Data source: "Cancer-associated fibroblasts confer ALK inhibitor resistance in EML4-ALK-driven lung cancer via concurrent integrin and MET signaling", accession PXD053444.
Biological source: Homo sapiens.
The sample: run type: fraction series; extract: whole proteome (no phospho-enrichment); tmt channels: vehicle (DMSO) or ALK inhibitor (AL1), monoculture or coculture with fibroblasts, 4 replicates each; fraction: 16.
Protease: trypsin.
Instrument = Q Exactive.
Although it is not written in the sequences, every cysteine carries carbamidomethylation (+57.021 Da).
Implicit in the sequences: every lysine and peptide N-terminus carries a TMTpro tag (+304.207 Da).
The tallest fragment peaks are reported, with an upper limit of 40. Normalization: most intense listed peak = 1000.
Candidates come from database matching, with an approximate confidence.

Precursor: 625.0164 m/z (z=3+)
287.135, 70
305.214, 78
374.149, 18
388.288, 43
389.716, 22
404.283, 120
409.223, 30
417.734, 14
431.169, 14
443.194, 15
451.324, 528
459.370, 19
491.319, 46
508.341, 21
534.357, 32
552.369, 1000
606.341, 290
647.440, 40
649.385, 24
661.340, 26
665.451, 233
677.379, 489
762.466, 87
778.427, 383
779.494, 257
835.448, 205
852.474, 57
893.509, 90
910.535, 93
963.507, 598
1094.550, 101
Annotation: {"y1 +K": 451.324, "y2 +T": 552.369, "y3 +L": 665.451, "y4 +N": 779.494, "y5 +M": 910.535, "b1 +V": 404.283, "b2 +S": 491.319, "b3 +D": 606.341, "b4 +A": 677.379, "b5 +T": 778.427, "b6 +G": 835.448, "b7 +Q": 963.507, "b8 +M": 1094.550, "y2-18": 534.357, "y3-18": 647.440, "y4-17": 762.466, "y5-17": 893.509, "a4": 649.385, "TGQ internal": 287.135, "QMN internal": 374.149, "GQMN internal": 431.169, "whole tag": 305.214}
Proposed peptide: VSDATGQMNLTK (99%)
Modified residues: only the fixed ones
Calculated monoisotopic mass: 1872.0272 Da
Error: +0.1 ppm
Backbone bonds with an ion: 11 of 11
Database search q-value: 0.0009
Source protein: Macrophage-capping protein (CAPG, P40121)
Observed mass: 1872.027 Da